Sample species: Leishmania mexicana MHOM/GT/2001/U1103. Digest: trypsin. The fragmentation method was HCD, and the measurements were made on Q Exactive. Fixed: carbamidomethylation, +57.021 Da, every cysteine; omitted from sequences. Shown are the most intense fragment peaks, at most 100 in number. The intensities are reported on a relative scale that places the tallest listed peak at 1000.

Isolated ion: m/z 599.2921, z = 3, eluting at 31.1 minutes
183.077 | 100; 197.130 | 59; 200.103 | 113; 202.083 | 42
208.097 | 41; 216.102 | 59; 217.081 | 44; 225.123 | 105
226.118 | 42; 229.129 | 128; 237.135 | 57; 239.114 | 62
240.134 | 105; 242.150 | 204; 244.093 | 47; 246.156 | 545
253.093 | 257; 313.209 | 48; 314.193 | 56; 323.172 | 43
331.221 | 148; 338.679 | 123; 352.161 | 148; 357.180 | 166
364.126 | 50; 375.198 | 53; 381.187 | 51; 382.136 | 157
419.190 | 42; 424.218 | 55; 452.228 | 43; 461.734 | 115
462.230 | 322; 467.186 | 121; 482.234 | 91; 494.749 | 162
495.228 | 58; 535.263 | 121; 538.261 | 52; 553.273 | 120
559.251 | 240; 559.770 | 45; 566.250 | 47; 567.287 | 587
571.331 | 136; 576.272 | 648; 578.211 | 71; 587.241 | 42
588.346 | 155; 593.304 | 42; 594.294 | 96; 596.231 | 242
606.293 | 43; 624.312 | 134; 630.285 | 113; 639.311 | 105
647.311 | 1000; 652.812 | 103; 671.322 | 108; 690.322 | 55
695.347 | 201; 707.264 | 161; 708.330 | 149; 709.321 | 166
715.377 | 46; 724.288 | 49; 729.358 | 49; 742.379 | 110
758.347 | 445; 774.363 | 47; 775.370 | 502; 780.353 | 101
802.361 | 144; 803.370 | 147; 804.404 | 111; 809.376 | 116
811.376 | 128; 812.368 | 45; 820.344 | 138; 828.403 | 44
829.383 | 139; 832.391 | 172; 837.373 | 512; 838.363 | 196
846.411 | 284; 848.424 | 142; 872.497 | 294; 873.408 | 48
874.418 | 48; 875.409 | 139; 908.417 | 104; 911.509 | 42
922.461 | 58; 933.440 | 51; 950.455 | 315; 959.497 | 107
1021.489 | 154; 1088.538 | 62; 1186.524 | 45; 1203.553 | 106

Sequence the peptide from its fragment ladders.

Since the precursor at m/z 599.2921 has charge 3+, its neutral mass is 1794.854 Da.

Here is the y series, read from the C-terminus and starting from water plus a proton (19.018):
y2 246.156: +227.138 = a gap consistent with A + R, or L/I + N, or Q + V
y3 375.198: +129.042 = E
y4 462.230: +87.032 = S
y5 576.272: +114.042 = N
y6 647.311: +71.039 = A
y7 775.370: +128.059 = Q
y8 846.411: +71.041 = A
y9 959.497: +113.086 = L/I
y10 1088.538: +129.041 = E
y11 1203.553: +115.015 = D
Subtract the last y ion from the whole peptide (MH+): 592.31 = an unassigned stretch

b ions, from the N-terminus, starting at a proton (1.007):
b2 242.150: +241.143 = a gap consistent with L/I + Q
b3 357.180: +115.030 = D
b5 593.304: +236.124 = a gap consistent with H + V
b6 708.330: +115.026 = D
b7 837.373: +129.043 = E
b8 950.455: +113.082 = L/I
b9 1021.489: +71.034 = A

Putting the steps together: [241.143]D[236.124]DELAQANSE[227.138]. This is not a full sequence. Read L as L or I.

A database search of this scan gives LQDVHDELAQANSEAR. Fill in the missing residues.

241.143: LQ, 241.143 by calculation
236.124: VH, 236.127 by calculation
227.138: AR, 227.138 by calculation
Calculated mass 1794.850 Da; observed 1794.854 Da.

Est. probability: 0.99
Explained peaks:
y2: 246.156
y3: 375.198
y4: 462.230
y5: 576.272
y6: 647.311
y7: 775.370
y8: 846.411
y9: 959.497
y10: 1088.538
y11: 1203.553
b2: 242.150
b3: 357.180
b5: 593.304
b6: 708.330
b7: 837.373
b7(2+): 419.190
b8: 950.455
b9: 1021.489
b15(2+): 811.376
y2-NH3: 229.129
y5-NH3: 559.251
y6-NH3: 630.285
y7-NH3: 758.347
y8-H2O: 828.403
y8-NH3: 829.383
y11-NH3: 1186.524
b2-NH3: 225.123
b6-H2O: 690.322
b7-NH3: 820.344
a7: 809.376
a8: 922.461
internal-AQ: 200.103
internal-NS: 202.083
internal-SE: 217.081
internal-VH: 237.135
internal-QD: 244.093
internal-HD: 253.093
internal-DVH: 352.161
internal-HDE-H2O: 364.126
internal-HDE: 382.136
internal-DVHD: 467.186